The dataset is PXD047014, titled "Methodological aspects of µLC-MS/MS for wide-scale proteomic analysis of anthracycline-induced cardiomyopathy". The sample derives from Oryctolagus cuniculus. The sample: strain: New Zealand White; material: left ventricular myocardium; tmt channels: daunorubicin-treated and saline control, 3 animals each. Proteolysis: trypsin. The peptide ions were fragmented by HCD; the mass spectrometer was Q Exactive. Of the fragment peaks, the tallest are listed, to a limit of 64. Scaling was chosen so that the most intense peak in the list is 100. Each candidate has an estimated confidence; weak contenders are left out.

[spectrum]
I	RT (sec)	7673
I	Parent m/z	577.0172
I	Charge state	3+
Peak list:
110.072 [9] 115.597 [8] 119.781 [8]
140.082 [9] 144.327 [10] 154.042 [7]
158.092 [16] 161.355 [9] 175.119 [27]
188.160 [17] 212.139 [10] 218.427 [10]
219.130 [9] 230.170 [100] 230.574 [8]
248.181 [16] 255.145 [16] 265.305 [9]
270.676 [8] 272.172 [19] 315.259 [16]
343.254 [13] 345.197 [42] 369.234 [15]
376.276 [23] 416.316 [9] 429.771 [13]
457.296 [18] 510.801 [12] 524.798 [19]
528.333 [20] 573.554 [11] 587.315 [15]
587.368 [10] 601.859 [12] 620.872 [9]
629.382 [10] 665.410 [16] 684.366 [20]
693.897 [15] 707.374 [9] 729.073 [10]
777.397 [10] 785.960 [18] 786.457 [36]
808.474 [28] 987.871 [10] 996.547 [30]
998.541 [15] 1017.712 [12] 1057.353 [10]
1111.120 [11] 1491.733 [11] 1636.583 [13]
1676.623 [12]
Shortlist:
1. [TMT6plex]-INATLETK[TMT6plex]QPR	99%
PTMs: a TMT 6/10/11-plex tag on the N-terminus and a TMT 6/10/11-plex tag on K8; Elemental formula: C70[13C]8H135N19[15N]2O22; Calculated mass: 1728.0300 Da; Error: -0.1 ppm; Cleavages seen: 8 of 10; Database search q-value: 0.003
Fragment assignments: 158.09 -> y1-NH3; 175.12 -> y1; 230.17 -> whole tag; 255.15 -> y2-NH3; 272.17 -> y2; 315.26 -> a1; 343.25 -> b1; 429.77 -> y5++; 457.30 -> b2; 528.33 -> b3; 587.37 -> internal TK[TMT6plex]Q; 629.38 -> b4; 665.41 -> b8++; 693.90 -> y10++